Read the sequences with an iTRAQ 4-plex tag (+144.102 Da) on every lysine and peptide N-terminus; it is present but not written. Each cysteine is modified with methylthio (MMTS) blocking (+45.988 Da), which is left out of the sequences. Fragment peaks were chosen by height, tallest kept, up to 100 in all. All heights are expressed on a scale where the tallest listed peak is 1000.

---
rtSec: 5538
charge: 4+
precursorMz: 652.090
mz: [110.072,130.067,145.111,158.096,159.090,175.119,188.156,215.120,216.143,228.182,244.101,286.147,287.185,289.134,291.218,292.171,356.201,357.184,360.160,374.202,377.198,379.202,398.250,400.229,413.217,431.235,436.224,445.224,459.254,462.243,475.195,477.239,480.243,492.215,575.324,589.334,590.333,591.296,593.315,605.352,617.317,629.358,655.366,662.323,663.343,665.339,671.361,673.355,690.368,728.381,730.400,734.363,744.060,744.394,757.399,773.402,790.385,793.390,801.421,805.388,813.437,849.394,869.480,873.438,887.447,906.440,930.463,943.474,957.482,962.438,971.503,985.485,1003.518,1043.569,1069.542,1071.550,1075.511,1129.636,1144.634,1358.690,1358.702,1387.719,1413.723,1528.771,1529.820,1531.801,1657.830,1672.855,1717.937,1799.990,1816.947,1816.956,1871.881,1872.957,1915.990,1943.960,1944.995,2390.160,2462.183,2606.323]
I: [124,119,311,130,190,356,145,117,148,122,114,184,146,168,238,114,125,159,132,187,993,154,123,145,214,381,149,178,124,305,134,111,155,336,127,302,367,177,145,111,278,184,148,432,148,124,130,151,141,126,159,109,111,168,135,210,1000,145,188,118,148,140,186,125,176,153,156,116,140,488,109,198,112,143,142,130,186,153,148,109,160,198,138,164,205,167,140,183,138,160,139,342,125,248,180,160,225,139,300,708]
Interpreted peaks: y1 (175.119), y3 (377.198), y4 (492.215), y5 (591.296), y6 (662.323), y8 (790.385), y10 (962.438), y11 (1075.511), y22 (2390.160), b1 (216.143), b2 (287.185), b4 (431.235), b5 (617.317), b6 (730.400), b16 (1872.957), y2-NH3 (289.134), y4-NH3 (475.195), b3-H2O (356.201), b12-NH3²⁺ (757.399), W immonium (159.090), cleaved tag (145.111)
Candidate: AASGWIGRGEKELGDGAAVDAMR
Confidence: 0.99
Other possibilities: -
Mods: only the fixed ones
Formula: C105[13C]6H181N33[15N]2O35S
Calculated monoisotopic mass: 2604.3322 Da
Share of listed intensity explained: 33%
Cleavages seen: 14 of 22
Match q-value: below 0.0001

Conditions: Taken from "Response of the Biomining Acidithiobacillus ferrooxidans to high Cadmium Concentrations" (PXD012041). Species sampled: Acidithiobacillus ferrooxidans ATCC 53993. Conditions of this sample: strain: ATCC 53993; material: cells; itraq mix: control (114), adapted to 100 mM CdSO4 (115), 60 min shock in 75 mM CdSO4 (116). Peptides were generated by digestion with trypsin. The instrument in this experiment was TripleTOF 5600.